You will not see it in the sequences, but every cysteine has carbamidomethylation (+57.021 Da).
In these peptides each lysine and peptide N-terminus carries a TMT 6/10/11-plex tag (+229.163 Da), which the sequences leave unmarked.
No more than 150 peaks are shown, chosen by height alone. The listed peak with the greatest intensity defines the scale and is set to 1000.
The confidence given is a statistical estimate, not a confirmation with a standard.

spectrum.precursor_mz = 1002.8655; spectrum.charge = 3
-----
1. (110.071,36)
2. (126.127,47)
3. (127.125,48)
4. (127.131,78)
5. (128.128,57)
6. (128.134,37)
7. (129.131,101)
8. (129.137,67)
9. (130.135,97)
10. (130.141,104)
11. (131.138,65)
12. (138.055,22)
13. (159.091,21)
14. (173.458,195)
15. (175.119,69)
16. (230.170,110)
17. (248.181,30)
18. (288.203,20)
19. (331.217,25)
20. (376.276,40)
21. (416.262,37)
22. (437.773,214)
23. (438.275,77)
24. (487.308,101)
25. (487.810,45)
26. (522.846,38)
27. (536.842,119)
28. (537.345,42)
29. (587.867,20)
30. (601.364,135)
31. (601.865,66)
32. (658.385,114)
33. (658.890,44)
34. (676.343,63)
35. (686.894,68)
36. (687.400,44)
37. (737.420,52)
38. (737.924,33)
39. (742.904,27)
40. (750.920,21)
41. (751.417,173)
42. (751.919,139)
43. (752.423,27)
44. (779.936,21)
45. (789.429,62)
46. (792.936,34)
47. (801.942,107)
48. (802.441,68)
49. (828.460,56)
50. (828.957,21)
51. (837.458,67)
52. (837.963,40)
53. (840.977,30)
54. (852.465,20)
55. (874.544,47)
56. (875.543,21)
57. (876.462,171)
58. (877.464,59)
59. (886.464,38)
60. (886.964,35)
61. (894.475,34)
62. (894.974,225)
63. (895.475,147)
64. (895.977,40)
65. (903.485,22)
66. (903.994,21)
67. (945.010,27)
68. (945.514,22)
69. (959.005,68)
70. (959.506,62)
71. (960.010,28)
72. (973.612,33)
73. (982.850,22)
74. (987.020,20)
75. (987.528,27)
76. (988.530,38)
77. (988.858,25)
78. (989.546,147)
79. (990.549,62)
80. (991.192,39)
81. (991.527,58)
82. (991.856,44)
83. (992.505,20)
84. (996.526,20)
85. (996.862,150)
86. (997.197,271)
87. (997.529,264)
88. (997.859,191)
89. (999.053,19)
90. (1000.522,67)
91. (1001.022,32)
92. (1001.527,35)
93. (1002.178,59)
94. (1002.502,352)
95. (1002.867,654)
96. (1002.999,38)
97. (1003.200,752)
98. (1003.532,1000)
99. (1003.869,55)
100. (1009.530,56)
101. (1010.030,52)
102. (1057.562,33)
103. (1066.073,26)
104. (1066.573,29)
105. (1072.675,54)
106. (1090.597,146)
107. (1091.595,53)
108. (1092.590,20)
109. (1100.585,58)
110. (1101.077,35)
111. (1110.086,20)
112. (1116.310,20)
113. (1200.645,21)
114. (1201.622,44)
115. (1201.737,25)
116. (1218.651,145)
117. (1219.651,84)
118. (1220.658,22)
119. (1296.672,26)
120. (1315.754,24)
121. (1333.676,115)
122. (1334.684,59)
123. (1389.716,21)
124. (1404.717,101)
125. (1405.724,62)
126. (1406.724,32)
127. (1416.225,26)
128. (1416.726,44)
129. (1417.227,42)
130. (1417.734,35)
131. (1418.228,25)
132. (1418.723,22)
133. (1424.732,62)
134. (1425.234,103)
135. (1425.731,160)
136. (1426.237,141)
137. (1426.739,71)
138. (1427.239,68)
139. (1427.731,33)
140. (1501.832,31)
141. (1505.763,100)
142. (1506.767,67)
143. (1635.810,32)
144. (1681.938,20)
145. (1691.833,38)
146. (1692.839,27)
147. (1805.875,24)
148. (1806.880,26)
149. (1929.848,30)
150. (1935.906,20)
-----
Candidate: TAKDVVENGETADQTLSLMEQLR
Posterior probability: 99%
Mods: only the fixed ones | Chemical formula: C121[13C]8H218N32[15N]2O45S | Share of listed intensity explained: 78% | Backbone bonds with an ion: 19 of 22 | From protein: Glutamine--tRNA ligase (QARS1, P47897) | Residues: 203-225 | Order taken from the database: A2-D4, M19-E20
Identified fragments: 126.13: reporter ion, 127.13: reporter ion, 127.13: reporter ion, 128.13: reporter ion, 128.13: reporter ion, 129.13: reporter ion, 129.14: reporter ion, 130.14: reporter ion, 130.14: reporter ion, 131.14: reporter ion, 175.12: y1, 230.17: tag ion, 288.20: y2, 331.22: b1, 416.26: y3, 437.77: b4^2, 438.28: b4^2 M+1, 487.31: b5^2, 487.81: b5^2 M+1, 536.84: b6^2, 537.35: b6^2 M+1, 601.36: b7^2, 601.87: b7^2 M+1, 658.39: b8^2, 658.89: b8^2 M+1, 676.34: y5, 686.89: b9^2, 687.40: b9^2 M+1, 742.90: b10-NH3^2, 751.42: b10^2, 751.92: b10^2 M+1, 752.42: b10^2 M+2, 789.43: y6, 792.94: b11-H2O^2, 801.94: b11^2, 802.44: b11^2 M+1, 828.46: b12-H2O^2, 828.96: b12-H2O^2 M+1, 837.46: b12^2, 837.96: b12^2 M+1, 874.54: b4, 875.54: b4 M+1, 876.46: y7, 877.46: y7 M+1, 886.46: b13-NH3^2, 886.96: b13-NH3^2 M+1, 894.97: b13^2, 895.48: b13^2 M+1, 895.98: b13^2 M+2, 959.01: b14^2, 959.51: b14^2 M+1, 960.01: b14^2 M+2, 973.61: b5, 989.55: y8, 990.55: y8 M+1, 996.86: precursor-H2O^3, 997.20: precursor-H2O^3 M+1, 997.53: precursor-H2O^3 M+2, 997.86: precursor-H2O^3 M+3, 1000.52: b15-H2O^2, 1001.02: b15-H2O^2 M+1, 1001.53: b15-H2O^2 M+2, 1002.87: precursor^3, 1003.20: precursor^3 M+1, 1003.53: precursor^3 M+2, 1003.87: precursor^3 M+3, 1009.53: b15^2, 1010.03: b15^2 M+1, 1057.56: b16-NH3^2, 1066.07: b16^2, 1066.57: b16^2 M+1, 1072.68: b6, 1090.60: y9, 1091.60: y9 M+1, 1092.59: y9 M+2, 1100.59: b17-H2O^2, 1101.08: b17-H2O^2 M+1, 1200.65: y10-H2O, 1201.62: y10-NH3, 1218.65: y10, 1219.65: y10 M+1, 1220.66: y10 M+2, 1315.75: b8, 1333.68: y11, 1334.68: y11 M+1, 1404.72: y12, 1405.72: y12 M+1, 1406.72: y12 M+2, 1501.83: b10, 1505.76: y13, 1506.77: y13 M+1, 1691.83: y15, 1692.84: y15 M+1, 1805.88: y16, 1806.88: y16 M+1

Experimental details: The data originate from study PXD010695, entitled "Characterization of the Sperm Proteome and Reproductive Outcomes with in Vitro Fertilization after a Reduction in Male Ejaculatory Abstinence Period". The sample under study is from Homo sapiens. Sample details: material: sperm from semen; clinical group: normal. Cleaved with trypsin. How were the spectra acquired? On Orbitrap Fusion, using HCD.